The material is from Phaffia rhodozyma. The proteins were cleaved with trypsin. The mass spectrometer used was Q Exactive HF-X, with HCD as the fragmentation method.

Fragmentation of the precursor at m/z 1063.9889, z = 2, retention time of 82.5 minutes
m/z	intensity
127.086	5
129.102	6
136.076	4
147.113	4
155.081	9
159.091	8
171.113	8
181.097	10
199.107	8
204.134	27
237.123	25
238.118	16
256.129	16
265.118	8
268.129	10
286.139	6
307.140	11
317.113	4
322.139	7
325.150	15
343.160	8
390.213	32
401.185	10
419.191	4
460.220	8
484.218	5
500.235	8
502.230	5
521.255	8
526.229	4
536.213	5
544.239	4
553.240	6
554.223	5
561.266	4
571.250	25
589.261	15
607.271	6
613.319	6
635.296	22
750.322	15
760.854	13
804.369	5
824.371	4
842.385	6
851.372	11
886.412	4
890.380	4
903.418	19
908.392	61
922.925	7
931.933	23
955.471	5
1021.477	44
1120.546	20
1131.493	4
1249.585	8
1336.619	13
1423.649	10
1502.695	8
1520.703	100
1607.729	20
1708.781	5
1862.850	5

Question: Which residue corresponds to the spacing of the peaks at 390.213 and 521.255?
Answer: The residue mass of methionine (M) is 131.040, which matches the gap of 131.042.

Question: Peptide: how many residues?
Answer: Peptide length = 20 residues.

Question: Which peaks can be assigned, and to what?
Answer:
| m/z | ion |
|---|---|
| 127.086 | internal GP-CO |
| 129.102 | y1-H2O |
| 136.076 | imm Y |
| 147.113 | y1 |
| 155.081 | internal GP |
| 159.091 | imm W |
| 171.113 | internal LG |
| 181.097 | internal PT-H2O |
| 199.107 | internal PT |
| 204.134 | y2 |
| 237.123 | a2 |
| 238.118 | internal GPT-H2O |
| 256.129 | internal GPT |
| 265.118 | b2 |
| 268.129 | internal PTS-H2O |
| 286.139 | internal PTS |
| 322.139 | b3 |
| 343.160 | internal GPTS |
| 390.213 | y3 |
| 401.185 | b4-H2O |
| 419.191 | b4 |
| 500.235 | internal PSSEV |
| 502.230 | b5-H2O |
| 521.255 | y4 |
| 589.261 | b6-H2O |
| 607.271 | b6 |
| 613.319 | internal PSSEVL |
| 635.296 | y5 |
| 750.322 | y6 |
| 760.854 | y14++ |
| 804.369 | y15++ |
| 851.372 | y7 |
| 890.380 | y8-H2O |
| 903.418 | y17++ |
| 908.392 | y8 |
| 922.925 | y18-H2O++ |
| 931.933 | y18++ |
| 1021.477 | y9 |
| 1120.546 | y10 |
| 1249.585 | y11 |
| 1336.619 | y12 |
| 1423.649 | y13 |
| 1502.695 | y14-H2O |
| 1520.703 | y14 |
| 1607.729 | y15 |
| 1708.781 | y16 |
| 1862.850 | y18 |

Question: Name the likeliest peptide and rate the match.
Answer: TYGPTSPSSEVLGTDNMWGK
Confidence: 0.99
Runners-up: nothing close

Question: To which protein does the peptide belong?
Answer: 5' nucleotidase (A0A0F7SUZ8), residues 574 to 593.

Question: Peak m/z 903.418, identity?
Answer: What appears at m/z 903.418 is y17++, namely the last 17 residues (PTSPSSEVLGTDNMWGK), charge 2+.